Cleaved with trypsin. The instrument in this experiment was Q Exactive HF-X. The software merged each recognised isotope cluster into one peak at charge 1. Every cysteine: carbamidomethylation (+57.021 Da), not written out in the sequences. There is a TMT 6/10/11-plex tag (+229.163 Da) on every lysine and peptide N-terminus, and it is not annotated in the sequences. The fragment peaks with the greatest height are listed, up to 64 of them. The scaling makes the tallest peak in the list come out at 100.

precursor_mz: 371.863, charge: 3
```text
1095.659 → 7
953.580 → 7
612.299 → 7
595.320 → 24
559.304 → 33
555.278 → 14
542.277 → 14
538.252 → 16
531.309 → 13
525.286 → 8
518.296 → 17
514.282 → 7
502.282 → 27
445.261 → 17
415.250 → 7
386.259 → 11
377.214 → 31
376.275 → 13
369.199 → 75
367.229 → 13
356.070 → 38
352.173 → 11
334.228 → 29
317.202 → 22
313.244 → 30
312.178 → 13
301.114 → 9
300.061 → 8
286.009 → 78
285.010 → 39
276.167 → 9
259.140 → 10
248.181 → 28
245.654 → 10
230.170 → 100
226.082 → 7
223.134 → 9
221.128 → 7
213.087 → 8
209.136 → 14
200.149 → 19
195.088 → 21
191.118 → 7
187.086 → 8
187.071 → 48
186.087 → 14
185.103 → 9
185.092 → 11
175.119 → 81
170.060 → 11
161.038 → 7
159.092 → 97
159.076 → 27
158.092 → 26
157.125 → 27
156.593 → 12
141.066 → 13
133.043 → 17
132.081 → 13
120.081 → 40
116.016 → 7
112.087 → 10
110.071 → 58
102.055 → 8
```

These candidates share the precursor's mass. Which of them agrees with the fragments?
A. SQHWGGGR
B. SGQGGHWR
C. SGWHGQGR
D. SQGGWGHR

SQGGWGHR, candidate D. Matches (b and y ions) = 3 for A, 6 for B, 2 for C and 11 for D.

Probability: 0.99
Marked peaks: 230.17 intact tag, 159.09 imm. W, 175.12 y1, 369.20 y3, 110.07 imm. H, 559.30 b4, 502.28 b3, 158.09 y1-NH3, 317.20 b1, 445.26 b2, 538.25 y4-NH3, 542.28 b4-NH3, 555.28 y4, 312.18 y2, 531.31 a4, 156.59 y2++, 352.17 y3-NH3, 112.09 imm. R-NH3, 185.10 y3++, 612.30 y5